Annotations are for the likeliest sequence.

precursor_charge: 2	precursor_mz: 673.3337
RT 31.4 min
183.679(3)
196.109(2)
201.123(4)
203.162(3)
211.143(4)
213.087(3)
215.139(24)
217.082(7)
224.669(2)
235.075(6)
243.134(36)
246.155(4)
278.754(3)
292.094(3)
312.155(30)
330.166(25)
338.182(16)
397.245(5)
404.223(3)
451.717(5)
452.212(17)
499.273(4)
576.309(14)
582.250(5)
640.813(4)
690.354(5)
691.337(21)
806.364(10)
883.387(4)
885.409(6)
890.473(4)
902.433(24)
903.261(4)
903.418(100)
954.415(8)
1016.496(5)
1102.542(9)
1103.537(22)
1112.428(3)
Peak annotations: 903.418 y9; 243.134 b2; 312.155 b3-H2O; 330.166 b3; 215.139 a2; 1103.537 y11; 691.337 y7; 452.212 y9^2+; 576.309 y6; 806.364 y8; 217.082 internal ES; 885.409 y9-H2O; 1016.496 y10; 246.155 y2; 211.143 internal LP; 201.123 internal SL; 213.087 internal PD; 404.223 y4
Likeliest peptide: LESLPDN(deam)ATASAR, almost certain, 98%
PTMs: deamidation on N7
Chemical formula: C55H92N16O23
Matched intensity: 73%
Bonds covered: 8 of 12
Neutral mass: 1344.653 Da
Order taken from the database: L1-E2, A8-T9, A10-S11, A12-R13

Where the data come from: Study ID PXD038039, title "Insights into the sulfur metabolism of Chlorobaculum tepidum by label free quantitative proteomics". Sample from Chlorobaculum tepidum TLS. The sample: material: extracellular sulfur globules; time: 20 hours post incubation. The proteins were cleaved with trypsin. Fragmented using HCD.